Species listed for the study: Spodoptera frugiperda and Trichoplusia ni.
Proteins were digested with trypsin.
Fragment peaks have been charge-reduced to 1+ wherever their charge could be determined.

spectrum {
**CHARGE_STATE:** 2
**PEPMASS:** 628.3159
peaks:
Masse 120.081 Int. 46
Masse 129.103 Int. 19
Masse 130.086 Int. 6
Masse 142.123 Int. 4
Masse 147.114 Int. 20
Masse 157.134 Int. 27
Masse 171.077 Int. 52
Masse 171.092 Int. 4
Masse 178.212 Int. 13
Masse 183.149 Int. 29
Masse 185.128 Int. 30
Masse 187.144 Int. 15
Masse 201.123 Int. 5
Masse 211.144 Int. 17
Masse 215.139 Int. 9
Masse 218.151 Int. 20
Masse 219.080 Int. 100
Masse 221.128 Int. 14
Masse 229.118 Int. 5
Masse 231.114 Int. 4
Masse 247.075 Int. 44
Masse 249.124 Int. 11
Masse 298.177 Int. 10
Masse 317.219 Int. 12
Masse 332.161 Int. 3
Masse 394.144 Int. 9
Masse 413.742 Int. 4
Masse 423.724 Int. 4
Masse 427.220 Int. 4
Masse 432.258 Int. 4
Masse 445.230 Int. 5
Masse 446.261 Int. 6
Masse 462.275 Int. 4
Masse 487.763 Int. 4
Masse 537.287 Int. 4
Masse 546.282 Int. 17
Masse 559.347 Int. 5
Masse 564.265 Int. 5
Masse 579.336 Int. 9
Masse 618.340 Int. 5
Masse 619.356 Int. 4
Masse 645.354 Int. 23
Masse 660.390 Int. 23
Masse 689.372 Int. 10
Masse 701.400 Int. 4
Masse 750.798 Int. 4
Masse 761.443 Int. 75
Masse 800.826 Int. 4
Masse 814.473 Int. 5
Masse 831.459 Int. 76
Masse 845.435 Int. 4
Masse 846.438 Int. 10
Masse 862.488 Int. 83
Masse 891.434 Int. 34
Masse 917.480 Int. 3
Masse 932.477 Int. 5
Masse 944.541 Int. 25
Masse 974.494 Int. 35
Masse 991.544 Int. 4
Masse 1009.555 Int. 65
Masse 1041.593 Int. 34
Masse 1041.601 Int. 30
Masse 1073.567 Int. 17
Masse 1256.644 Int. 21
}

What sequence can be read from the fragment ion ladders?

Since the precursor at m/z 628.3159 has charge 2+, its neutral mass is 1254.617 Da.

Reading from the C-terminal end, the y series starts at water plus a proton (19.018):
y1 147.114: +128.096 = K
y2 218.151: +71.037 = A
y3 317.219: +99.068 = V
y4 446.261: +129.042 = E
y5 559.347: +113.086 = L/I
y6 660.390: +101.043 = T
y7 761.443: +101.053 = T
y8 862.488: +101.045 = T
y9 1009.555: +147.067 = F
Final y -> MH+: 246.07 = a gap (could be D + M, in either order)

b ions read from the N-terminal end; the starting point is a proton (1.007):
b2 247.075: +246.068 = a gap (could be D + M, in either order)
b3 394.144: +147.069 = F

Result: [246.068 Da]FTTTLEVAK, incomplete where a mass is shown. I and L are not distinguished.

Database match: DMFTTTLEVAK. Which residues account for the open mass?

246.068 Da is DM, whose residues add up to 246.067.
Its calculated mass is 1254.617 Da, and the precursor gives 1254.617.

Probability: 99%
Annotated peaks: 147.11 y1, 218.15 y2, 317.22 y3, 446.26 y4, 559.35 y5, 660.39 y6, 761.44 y7, 862.49 y8, 1009.56 y9, 247.08 b2, 394.14 b3, 129.10 y1-H2O, 130.09 y1-NH3, 201.12 y2-NH3, 991.54 y9-H2O, 219.08 a2, 187.14 int TL-CO, 215.14 int TL, 221.13 int FT-CO, 229.12 int EV, 231.11 int FT-H2O, 249.12 int FT, 445.23 int TTLE, 120.08 imm(F)